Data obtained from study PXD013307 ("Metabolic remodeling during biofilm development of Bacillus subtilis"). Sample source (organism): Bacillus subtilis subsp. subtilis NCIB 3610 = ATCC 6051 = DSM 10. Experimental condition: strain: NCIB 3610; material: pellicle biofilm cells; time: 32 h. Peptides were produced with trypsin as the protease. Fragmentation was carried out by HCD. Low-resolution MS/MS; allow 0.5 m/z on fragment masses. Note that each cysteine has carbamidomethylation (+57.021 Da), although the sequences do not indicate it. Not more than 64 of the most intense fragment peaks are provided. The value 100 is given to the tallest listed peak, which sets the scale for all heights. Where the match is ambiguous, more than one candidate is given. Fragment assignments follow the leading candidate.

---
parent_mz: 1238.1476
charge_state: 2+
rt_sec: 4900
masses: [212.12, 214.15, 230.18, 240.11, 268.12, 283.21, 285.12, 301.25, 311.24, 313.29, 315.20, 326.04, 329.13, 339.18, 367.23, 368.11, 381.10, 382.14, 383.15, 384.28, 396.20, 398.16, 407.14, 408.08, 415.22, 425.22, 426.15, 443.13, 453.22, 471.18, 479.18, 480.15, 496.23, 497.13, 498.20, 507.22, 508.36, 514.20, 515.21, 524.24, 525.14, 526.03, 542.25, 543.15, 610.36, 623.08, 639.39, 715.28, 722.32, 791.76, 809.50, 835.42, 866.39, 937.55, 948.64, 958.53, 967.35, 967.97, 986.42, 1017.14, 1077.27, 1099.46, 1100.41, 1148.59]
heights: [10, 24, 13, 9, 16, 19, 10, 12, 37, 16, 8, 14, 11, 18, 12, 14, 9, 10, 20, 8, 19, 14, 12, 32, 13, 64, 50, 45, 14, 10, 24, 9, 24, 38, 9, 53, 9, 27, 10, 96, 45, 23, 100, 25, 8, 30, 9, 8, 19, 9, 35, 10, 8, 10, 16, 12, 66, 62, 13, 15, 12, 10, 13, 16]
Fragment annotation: 407.14 = y3+ +MEK, 623.08 = y5+ +SE, 722.32 = y6+ +V, 835.42 = y7+ +I, 948.64 = y8+ +L, 1077.27 = y9+ +E, 1148.59 = y10+ +A, 967.35 = y19++, 1017.14 = y20++ +V, 230.18 = b3+ +AGT, 329.13 = b4+ +V, 443.13 = b5+ +N, 542.25 = b6+ +V, 639.39 = b7+ +P, 809.50 = b9+ +GI, 866.39 = b10+ +G, 937.55 = b11+ +A, 212.12 = b3-H2O+, 311.24 = b4-H2O+, 425.22 = b5-H2O+, 524.24 = b6-H2O+, 301.25 = a4+, 415.22 = a5+, 514.20 = a6+, 525.14 = b6-H2O+ iso1, 543.15 = b6+ iso1
Possible peptides:
1. AGTVNVPGIGAFTAAAELIVSEMEK (0.99)
Protein's organism: Bacillus subtilis | Observed mass: 2474.281 Da